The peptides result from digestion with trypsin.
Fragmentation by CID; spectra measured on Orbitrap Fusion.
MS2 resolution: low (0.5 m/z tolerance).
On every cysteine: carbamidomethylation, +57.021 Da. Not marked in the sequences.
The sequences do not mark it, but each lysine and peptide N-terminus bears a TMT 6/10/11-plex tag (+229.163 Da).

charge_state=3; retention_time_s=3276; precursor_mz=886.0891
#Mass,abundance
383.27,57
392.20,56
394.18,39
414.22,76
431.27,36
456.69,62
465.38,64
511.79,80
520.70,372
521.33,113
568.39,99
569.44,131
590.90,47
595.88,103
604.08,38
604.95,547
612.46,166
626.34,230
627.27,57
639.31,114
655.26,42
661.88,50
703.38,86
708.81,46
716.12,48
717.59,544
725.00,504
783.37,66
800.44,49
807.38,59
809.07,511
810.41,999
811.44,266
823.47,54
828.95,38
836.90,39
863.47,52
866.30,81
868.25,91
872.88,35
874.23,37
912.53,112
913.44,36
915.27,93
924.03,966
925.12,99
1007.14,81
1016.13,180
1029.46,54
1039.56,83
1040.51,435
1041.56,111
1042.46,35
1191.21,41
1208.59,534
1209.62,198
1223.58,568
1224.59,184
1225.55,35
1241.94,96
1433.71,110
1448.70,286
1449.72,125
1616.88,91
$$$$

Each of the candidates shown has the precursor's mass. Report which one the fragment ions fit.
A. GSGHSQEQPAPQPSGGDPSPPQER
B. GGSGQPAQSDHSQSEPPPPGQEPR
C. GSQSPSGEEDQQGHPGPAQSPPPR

A; GSGHSQEQPAPQPSGGDPSPPQER.

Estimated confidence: high, 99%
Annotated peaks: 810.41 is y7; 924.03 is b17++; 1223.58 is y12; 604.95 is b10++; 717.59 is b12++; 1208.59 is b10; 809.07 is y16++; 725.00 is y14++; 1040.51 is b8; 520.70 is b8++ or y10++; 1448.70 is y14; 811.44 is y7 isotope; 626.34 is y5; 1209.62 is b10 isotope; 1224.59 is y12 isotope; 1016.13 is b19++; 612.46 is y12++; 569.44 is b9++; 1449.72 is y14 isotope; 912.53 is b7; 1041.56 is b8 isotope; 1433.71 is b12; 568.39 is b4; 1241.94 is b23++; 915.27 is b17-H2O++ or b17-NH3++; 1616.88 is y16; 1039.56 is y10; 1007.14 is b19-H2O++; 866.30 is b16++; 783.37 is b6; 456.69 is b7++; 627.27 is y5 isotope; 392.20 is b6++; 655.26 is b5; 828.95 is b15-H2O++; 913.44 is b7 isotope; 431.27 is b3; 872.88 is y17++